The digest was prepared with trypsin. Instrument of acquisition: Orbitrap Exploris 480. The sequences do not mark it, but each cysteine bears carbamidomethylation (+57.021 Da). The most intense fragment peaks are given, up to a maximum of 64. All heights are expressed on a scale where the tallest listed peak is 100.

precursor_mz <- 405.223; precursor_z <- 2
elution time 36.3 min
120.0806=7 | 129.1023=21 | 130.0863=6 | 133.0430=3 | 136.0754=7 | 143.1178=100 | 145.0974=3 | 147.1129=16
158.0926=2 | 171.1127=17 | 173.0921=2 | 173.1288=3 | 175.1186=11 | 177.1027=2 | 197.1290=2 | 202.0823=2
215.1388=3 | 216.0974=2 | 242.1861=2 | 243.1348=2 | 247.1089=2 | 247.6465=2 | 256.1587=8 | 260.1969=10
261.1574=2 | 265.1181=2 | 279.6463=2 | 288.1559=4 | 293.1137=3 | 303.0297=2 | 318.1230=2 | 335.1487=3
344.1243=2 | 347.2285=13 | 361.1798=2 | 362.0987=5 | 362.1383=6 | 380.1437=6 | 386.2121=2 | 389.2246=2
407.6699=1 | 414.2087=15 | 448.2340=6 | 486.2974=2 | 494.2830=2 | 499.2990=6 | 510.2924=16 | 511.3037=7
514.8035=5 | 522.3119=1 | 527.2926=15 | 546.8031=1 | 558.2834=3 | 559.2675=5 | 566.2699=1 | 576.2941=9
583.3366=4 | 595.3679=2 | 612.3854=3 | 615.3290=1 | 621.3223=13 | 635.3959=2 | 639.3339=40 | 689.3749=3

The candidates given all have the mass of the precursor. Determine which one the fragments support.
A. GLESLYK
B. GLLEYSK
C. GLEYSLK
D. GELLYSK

The answer is GLEYSLK, option C.

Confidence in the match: high
Interpreted peaks:
129.10  y(1)-H2O
130.09  y(1)-NH3
136.08  Y immonium
143.12  a(2)
147.11  y(1)
171.11  b(2)
215.14  int LE-CO
242.19  y(2)-H2O
243.13  int LE
260.20  y(2)
265.12  int EY-CO
293.11  int EY
347.23  y(3)
380.14  int EYS
510.29  y(4)
621.32  y(5)-H2O
639.33  y(5)